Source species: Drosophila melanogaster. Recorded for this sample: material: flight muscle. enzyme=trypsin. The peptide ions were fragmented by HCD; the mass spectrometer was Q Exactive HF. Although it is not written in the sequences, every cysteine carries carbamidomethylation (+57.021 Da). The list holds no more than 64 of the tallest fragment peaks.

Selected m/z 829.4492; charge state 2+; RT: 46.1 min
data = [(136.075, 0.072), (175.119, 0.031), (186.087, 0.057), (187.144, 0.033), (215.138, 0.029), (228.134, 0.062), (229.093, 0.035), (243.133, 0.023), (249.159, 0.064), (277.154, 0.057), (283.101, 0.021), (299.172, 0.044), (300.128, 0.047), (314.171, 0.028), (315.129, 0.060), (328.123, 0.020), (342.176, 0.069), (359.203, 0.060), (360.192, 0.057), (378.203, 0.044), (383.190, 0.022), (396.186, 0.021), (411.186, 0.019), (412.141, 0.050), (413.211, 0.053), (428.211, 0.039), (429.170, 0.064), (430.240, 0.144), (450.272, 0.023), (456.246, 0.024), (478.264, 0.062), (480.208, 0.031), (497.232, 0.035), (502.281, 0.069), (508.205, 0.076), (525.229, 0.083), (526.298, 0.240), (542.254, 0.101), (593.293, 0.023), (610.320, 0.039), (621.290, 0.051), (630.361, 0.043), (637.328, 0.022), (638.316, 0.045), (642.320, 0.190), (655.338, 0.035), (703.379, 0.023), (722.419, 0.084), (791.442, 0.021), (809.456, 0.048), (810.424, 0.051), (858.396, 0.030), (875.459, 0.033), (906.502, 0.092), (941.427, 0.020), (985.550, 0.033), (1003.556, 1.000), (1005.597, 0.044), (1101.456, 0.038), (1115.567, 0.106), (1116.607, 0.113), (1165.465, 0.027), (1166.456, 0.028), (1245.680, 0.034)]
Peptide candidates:
#1 LNNAEIPPSPVPQGPK - 0.99
Mass error: +0.2 ppm | Bonds covered: 9 of 15 | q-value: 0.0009 | Residues the ladder does not order: L1-N2, P10-V11, P12-K16
Fragment matches: 526.298 -> y5, 722.419 -> y7, 809.456 -> y8, 906.502 -> y9, 1003.556 -> y10, 502.281 -> y10++, 1245.680 -> y12, 228.134 -> b2, 342.176 -> b3, 413.211 -> b4, 542.254 -> b5, 655.338 -> b6, 791.442 -> y8-H2O, 985.550 -> y10-H2O, 396.186 -> b4-NH3, 525.229 -> b5-NH3, 637.328 -> b6-H2O, 638.316 -> b6-NH3, 1115.567 -> b11-NH3, 186.087 -> internal-NA, 215.138 -> internal-EI-CO, 229.093 -> internal-NN, 243.133 -> internal-EI, 300.128 -> internal-NNA, 314.171 -> internal-AEI, 315.129 -> internal-NAE, 428.211 -> internal-NAEI, 429.170 -> internal-NNAE, 478.264 -> internal-PPSPV
Probably mixed in: LYTLCM[Oxidation]TDPDAPSR (2+, m/z 828.38): 175.119 -> y1, 277.154 -> b2, 359.203 -> y3, 378.203 -> b3, 430.240 -> y4, 642.320 -> y6, 858.396 -> y8, 1165.465 -> y10